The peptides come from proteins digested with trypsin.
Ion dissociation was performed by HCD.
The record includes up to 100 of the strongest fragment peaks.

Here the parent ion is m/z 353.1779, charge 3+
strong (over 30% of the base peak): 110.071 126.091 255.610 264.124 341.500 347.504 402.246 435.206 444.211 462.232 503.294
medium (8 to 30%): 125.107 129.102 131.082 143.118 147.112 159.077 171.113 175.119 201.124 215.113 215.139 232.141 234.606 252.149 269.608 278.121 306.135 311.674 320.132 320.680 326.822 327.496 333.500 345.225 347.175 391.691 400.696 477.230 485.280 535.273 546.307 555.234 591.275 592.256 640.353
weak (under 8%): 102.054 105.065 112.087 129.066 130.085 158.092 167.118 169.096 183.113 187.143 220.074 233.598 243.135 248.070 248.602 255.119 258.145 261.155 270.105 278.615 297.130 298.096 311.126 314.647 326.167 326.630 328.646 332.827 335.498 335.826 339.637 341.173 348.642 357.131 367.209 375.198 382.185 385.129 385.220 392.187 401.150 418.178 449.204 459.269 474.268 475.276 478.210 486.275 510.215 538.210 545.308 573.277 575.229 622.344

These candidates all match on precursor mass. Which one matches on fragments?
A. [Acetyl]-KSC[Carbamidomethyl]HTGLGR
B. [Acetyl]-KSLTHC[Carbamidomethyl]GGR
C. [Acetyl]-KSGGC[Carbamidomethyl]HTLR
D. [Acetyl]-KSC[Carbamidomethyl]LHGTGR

Answer: A ([Acetyl]-KSC[Carbamidomethyl]HTGLGR).

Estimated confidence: high
Identified fragments: 110.071 = imm. H, 112.087 = imm. R-NH3, 131.082 = internal-TG-CO, 143.118 = a1, 158.092 = y1-NH3, 159.077 = internal-TG, 171.113 = b1, 175.119 = y1, 215.113 = y2-NH3, 220.074 = internal-SC[Carbamidomethyl]-CO, 232.141 = y2, 248.070 = internal-SC[Carbamidomethyl], 252.149 = y5 2+, 258.145 = b2, 269.608 = b4-NH3 2+, 270.105 = internal-C[Carbamidomethyl]H-CO, 278.121 = b4 2+, 298.096 = internal-C[Carbamidomethyl]H, 311.674 = y6-H2O 2+, 320.132 = b5-NH3 2+, 320.680 = y6 2+, 328.646 = b5 2+, 345.225 = y3, 347.175 = precursor-H2O 3+, 347.504 = precursor-NH3 3+, 348.642 = b6-NH3 2+, 385.129 = internal-SC[Carbamidomethyl]H, 385.220 = y4-NH3, 391.691 = y7-H2O 2+, 392.187 = y7-NH3 2+, 400.696 = y7 2+, 401.150 = b3-NH3, 402.246 = y4, 418.178 = b3, 435.206 = y8-H2O 2+, 444.211 = y8 2+, 485.280 = y5-H2O, 503.294 = y5, 538.210 = b4-NH3, 555.234 = b4, 622.344 = y6-H2O, 640.353 = y6